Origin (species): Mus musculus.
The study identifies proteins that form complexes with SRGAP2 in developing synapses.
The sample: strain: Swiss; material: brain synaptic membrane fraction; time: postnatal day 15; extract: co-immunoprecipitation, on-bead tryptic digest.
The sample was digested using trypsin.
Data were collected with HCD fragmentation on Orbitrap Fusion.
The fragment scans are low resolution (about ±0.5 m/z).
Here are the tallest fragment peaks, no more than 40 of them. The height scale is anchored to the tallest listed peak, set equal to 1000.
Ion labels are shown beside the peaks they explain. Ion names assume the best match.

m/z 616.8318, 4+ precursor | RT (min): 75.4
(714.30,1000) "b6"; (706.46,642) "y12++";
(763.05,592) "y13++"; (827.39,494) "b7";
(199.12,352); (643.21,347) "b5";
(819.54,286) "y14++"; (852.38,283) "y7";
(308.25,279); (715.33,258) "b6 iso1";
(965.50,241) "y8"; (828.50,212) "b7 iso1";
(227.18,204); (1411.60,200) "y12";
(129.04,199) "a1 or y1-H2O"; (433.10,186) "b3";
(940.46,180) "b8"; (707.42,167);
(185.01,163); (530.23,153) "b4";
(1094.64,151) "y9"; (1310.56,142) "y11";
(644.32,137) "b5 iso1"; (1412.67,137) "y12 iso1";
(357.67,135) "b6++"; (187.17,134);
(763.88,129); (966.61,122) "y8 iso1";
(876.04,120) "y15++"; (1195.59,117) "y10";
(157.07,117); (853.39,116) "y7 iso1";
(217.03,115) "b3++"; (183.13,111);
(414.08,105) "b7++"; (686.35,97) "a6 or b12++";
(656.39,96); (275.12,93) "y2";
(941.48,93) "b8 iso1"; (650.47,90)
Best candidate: RM[Oxidation]EPIAIIITDTEISEFDVKK (high, 99%)
Mods: oxidation on M2
Molecular formula: C109H182N26O36S
Calculated mass: 2463.2931 Da
Mass error: +2.0 ppm
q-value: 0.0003
From protein: A-kinase anchor protein 5 (Akap5, D3YVF0)
Position in protein: 652-672
Taxon: Mus musculus
Neutral mass: 2463.298 Da